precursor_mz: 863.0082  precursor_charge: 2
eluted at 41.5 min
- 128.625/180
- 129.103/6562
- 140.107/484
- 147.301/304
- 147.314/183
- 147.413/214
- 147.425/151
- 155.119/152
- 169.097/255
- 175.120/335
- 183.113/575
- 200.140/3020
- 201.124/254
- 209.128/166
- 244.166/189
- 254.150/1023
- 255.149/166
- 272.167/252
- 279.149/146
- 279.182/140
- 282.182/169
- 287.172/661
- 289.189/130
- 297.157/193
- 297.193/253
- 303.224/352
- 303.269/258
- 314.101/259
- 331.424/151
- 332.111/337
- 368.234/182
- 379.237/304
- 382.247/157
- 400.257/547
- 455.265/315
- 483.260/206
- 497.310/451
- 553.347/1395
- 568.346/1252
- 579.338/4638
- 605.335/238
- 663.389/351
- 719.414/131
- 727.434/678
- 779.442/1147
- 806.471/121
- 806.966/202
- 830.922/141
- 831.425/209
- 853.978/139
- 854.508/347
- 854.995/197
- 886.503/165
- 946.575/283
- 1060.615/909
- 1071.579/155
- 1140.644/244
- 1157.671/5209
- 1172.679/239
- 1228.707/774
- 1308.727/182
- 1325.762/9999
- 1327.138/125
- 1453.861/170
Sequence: LSAKPAPPK[+56.0262]PEPK[+56.0262]PR - good, 90%
Mods: propionylation on K9 and propionylation on K13 | Molecular formula: C80H133N21O21 | Calculated mass: 1723.9985 Da | Mass error: +1.9 ppm | Cleavages seen: 9 of 14 | Residues whose order the peaks leave open: A3-K4, P8-K9, P10-E11, P12-P14
Annotation: 175.120 [y1] | 553.347 [y4] | 779.442 [y6] | 1060.615 [y8] | 1157.671 [y9] | 579.338 [y9 2+] | 1228.707 [y10] | 1325.762 [y11] | 663.389 [y11 2+] | 806.471 [y14 2+] | 201.124 [b2] | 400.257 [b4] | 497.310 [b5] | 568.346 [b6] | 946.575 [b9] | 1172.679 [b11] | 255.149 [y2-NH3] | 1140.644 [y9-NH3] | 1308.727 [y11-NH3] | 183.113 [b2-H2O] | 254.150 [b3-H2O] | 382.247 [b4-H2O] | 244.166 [a3] | 169.097 [internal PA] | 200.140 [internal AK] | 282.182 [internal PK[+56.0262]] | 287.172 [internal SAK] | 297.193 [internal AKP] | 379.237 [internal PPK[+56.0262]] | 605.335 [internal PPK[+56.0262]PE] | 806.966 [y14 2+ isotope]

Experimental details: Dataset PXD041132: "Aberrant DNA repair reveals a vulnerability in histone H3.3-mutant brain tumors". Sample species: Homo sapiens. Recorded for this sample: strain: U2OS; material: cells (histone gel bands from total extract). Enzyme used for proteolysis: trypsin. MS/MS on Q Exactive HF, fragmentation by HCD.